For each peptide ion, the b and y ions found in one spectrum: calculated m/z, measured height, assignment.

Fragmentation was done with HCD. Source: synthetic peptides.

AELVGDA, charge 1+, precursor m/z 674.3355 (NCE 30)
201.087/20 (b2)
205.082/6 (y2)
262.103/6 (y3)
314.171/100 (b3)
361.172/30 (y4)
413.239/33 (b4)
470.261/9 (b5)
474.256/15 (y5)
585.288/10 (b6)
603.298/1 (y6)

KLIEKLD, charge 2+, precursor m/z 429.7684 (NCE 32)
134.045/19 (y1)
242.186/26 (b2)
247.129/26 (y2)
355.270/19 (b3)
363.250/7 (b6(2+))
375.224/89 (y3)
484.313/100 (b4)
504.266/56 (y4)
612.408/33 (b5)
617.350/78 (y5)
730.435/52 (y6)

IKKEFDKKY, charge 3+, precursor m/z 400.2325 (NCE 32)
182.081/27 (y1)
219.639/5 (y3(2+))
242.186/6 (b2)
250.166/2 (b4(2+))
277.153/1 (y4(2+))
310.176/30 (y2)
323.700/1 (b5(2+))
350.687/8 (y5(2+))
381.213/3 (b6(2+))
415.208/1 (y6(2+))
438.271/25 (y3)
445.261/3 (b7(2+))
479.256/50 (y7(2+))
499.324/3 (b4)
509.308/6 (b8(2+))
543.303/100 (y8(2+))
553.298/7 (y4)
700.366/9 (y5)
761.419/3 (b6)
829.409/14 (y6)
889.514/1 (b7)
957.504/9 (y7)

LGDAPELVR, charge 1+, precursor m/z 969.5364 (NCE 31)
175.119/16 (y1)
274.187/2 (y2)
357.177/3 (b4)
387.271/10 (y3)
583.272/3 (b6)
613.367/7 (y5)
684.404/100 (y6)
696.356/4 (b7)
795.425/3 (b8)
799.431/5 (y7)

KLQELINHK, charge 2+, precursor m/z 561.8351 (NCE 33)
147.113/39 (y1)
242.186/33 (b2)
284.172/73 (y2)
370.245/24 (b3)
398.215/82 (y3)
441.246/6 (y7(2+))
488.782/15 (b8(2+))
497.788/39 (y8(2+))
499.287/15 (b4)
511.299/33 (y4)
612.372/27 (b5)
624.383/48 (y5)
725.456/27 (b6)
753.425/64 (y6)
839.499/39 (b7)
881.484/94 (y7)
976.557/30 (b8)
994.568/100 (y8)

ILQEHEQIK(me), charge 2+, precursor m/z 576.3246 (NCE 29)
161.128/12 (y1)
227.175/29 (b2)
274.213/4 (y2)
334.690/5 (y5(2+))
355.234/11 (b3)
399.211/1 (y6(2+))
402.271/8 (y3)
463.241/39 (y7(2+))
484.277/4 (b4)
519.783/100 (y8(2+))
531.314/16 (y4)
621.336/3 (b5)
668.373/39 (y5)
750.378/4 (b6)
797.415/49 (y6)
878.437/7 (b7)
925.474/67 (y7)
991.521/7 (b8)
1038.558/11 (y8)